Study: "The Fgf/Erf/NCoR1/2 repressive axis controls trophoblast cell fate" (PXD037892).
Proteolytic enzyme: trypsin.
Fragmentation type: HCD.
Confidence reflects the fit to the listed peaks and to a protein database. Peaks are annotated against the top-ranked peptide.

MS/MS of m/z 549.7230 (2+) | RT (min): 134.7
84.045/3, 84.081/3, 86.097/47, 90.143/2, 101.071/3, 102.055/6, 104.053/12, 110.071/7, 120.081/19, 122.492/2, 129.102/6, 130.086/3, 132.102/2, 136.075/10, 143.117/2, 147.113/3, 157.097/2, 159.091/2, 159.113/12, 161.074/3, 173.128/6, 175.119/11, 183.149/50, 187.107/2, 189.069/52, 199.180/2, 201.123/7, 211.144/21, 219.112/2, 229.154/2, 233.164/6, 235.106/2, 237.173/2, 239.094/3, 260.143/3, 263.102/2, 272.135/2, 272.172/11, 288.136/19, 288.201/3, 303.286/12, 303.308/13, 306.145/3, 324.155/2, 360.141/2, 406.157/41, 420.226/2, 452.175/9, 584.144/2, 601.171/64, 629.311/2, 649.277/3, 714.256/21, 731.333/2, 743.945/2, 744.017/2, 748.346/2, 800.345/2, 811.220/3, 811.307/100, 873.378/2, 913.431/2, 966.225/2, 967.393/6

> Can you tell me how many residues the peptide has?
Length: 10 residues.

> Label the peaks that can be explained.
175.119: y1; 452.175: y4; 601.171: y5; 714.256: y6; 811.307: y7; 406.157: y7 2+; 967.393: y9; 189.069: b2; 288.136: b3; 584.144: y5-NH3; 161.074: a2; 260.143: a3; 129.102: int GV-CO; 157.097: int GV; 183.149: int PI-CO; 211.144: int PI; 360.141: int PIC[Methylthio]; 86.097: imm L/I; 104.053: imm M

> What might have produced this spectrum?
MGVPIC[Methylthio]GAC[Methylthio]R
Certainty: confident

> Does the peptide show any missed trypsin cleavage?
None were missed.